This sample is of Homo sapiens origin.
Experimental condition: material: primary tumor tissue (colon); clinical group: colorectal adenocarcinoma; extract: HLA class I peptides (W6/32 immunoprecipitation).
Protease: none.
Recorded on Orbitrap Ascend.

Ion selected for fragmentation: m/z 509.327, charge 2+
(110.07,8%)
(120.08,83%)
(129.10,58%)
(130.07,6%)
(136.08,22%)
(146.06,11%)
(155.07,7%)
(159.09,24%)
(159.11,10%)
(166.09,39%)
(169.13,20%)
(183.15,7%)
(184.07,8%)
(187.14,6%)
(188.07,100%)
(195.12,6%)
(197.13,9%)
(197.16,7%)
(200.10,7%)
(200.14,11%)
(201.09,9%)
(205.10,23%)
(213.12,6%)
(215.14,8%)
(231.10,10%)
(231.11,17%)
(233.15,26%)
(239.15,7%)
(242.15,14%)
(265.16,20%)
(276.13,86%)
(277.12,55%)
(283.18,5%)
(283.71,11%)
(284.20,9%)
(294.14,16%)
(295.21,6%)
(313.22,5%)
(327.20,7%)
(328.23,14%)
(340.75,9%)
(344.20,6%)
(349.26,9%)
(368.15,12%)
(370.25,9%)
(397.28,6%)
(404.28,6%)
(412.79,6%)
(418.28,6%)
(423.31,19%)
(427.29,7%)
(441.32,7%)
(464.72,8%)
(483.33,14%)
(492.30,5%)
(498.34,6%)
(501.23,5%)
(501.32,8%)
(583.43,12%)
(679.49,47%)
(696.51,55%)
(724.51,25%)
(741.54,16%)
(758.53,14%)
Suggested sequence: KAKIGLIQF [0.99]
Chemical formula: C49H84N12O11; Intensity explained: 40%; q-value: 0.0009; Protein match: T-complex protein 1 subunit delta (CCT4, P50991); Organism: Homo sapiens; Neutral mass: 1016.639 Da; Residues whose order the peaks leave open: K1-A2
Annotated peaks: y2-18 at 276.13, Imm-F at 120.08, y2-17 at 277.12, a7 at 696.51, y1 at 166.09, b7 at 724.51, b4-18 at 423.31, y2 at 294.14, b3 at 328.23, b2 at 200.14, internal-IGL at 284.20, internal-AKIG at 370.25, b4 at 441.32, b8-17^2+ at 418.28, internal-IGLI at 397.28, b5 at 498.34, internal-AKI at 313.22